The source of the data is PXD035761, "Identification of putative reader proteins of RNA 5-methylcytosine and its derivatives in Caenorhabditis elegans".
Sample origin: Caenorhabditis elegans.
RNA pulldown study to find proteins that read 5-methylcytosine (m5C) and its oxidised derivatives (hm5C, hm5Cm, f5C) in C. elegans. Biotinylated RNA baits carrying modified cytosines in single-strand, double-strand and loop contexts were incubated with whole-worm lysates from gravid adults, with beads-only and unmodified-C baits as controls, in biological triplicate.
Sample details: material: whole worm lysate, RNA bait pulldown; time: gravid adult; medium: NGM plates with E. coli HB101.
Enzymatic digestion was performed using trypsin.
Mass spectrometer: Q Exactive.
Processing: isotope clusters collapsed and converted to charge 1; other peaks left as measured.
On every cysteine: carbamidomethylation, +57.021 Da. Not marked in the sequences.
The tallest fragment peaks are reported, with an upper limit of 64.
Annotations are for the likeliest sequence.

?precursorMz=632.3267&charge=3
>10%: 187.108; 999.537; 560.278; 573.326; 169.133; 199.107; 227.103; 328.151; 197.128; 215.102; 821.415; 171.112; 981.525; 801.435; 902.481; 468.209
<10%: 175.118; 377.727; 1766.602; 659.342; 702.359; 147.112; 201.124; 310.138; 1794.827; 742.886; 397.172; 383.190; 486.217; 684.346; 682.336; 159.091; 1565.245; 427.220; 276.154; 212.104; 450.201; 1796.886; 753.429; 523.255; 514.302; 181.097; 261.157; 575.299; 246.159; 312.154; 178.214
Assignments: y1 at 147.112, internal VP-CO at 169.133, internal PT-CO at 171.112, internal PT-H2O at 181.097, a2 at 187.108, internal VP at 197.128, internal PT at 199.107, internal TV at 201.124, b2 at 215.102, internal PE at 227.103, y2 at 276.154, internal PET-H2O at 310.138, b3 at 312.154, internal PET at 328.151, internal VPET at 427.220, internal PETSA at 486.217, y5 at 573.326, y6-H2O at 684.346, y6 at 702.359, y14 2+ at 742.886, y7 at 801.435, y8 at 902.481, y9-H2O at 981.525, y9 at 999.537
Shortlist:
- DVPVPETSAPTVEPTVEK (confidence 0.99)
Mods: none | Chemical formula: C83H135N19O31 | Precursor error: +0.6 ppm | Cleavages seen: 10 of 17 | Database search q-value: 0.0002 | Taxon: Caenorhabditis elegans | Precursor neutral mass: 1893.958 Da | Order not fixed by the main ion series: D1-V2, P5-A9, P14-V16